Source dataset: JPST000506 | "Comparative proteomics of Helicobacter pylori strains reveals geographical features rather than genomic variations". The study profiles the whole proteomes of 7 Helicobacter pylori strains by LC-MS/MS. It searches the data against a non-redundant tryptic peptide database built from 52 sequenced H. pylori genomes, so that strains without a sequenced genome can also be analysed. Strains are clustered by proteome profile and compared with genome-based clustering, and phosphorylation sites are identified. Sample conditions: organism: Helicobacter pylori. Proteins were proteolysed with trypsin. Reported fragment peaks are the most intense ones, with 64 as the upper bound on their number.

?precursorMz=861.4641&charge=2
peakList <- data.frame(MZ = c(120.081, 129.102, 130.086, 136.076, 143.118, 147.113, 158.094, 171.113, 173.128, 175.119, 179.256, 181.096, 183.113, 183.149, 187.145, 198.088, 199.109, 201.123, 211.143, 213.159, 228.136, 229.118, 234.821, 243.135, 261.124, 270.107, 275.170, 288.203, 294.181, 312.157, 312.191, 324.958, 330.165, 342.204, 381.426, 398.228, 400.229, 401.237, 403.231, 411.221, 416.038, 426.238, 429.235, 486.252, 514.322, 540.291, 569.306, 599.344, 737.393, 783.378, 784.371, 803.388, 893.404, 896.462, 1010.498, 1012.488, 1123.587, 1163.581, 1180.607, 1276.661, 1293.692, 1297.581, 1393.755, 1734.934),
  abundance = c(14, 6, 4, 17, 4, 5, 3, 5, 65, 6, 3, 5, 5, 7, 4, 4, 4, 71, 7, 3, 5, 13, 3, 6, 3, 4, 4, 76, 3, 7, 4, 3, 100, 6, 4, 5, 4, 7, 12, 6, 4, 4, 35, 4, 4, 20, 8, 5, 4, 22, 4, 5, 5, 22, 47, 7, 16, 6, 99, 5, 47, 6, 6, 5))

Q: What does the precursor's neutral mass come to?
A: In daltons, 1720.914, from (m/z − 1.00728) × 2.

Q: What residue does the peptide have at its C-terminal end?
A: Arginine, written R.

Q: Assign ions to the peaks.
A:
175.119 → y1
288.203 → y2
403.231 → y3
540.291 → y4
783.378 → y6
896.462 → y7
1010.498 → y8
1123.587 → y9
1180.607 → y10
1293.692 → y11
201.123 → b2
330.165 → b3
429.235 → b4
599.344 → b6
158.094 → y1-NH3
1163.581 → y10-NH3
1276.661 → y11-NH3
183.113 → b2-H2O
312.157 → b3-H2O
411.221 → b4-H2O
173.128 → a2
401.237 → a4
143.118 → int LG-CO
171.113 → int LG
213.159 → int VL
228.136 → int IN
229.118 → int EV
243.135 → int LE
342.204 → int LEV
784.371 → y6 iso1

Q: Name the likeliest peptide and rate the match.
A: SLEVLGINLNEHDIR (very high)

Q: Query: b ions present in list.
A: b2, b3, b4 and b6.

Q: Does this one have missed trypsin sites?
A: No missed sites.

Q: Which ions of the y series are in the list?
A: y1, y2, y3, y4, y6, y7, y8, y9, y10 and y11.

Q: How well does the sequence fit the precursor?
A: Calculation gives m/z 861.4627, hence an error of +1.7 ppm.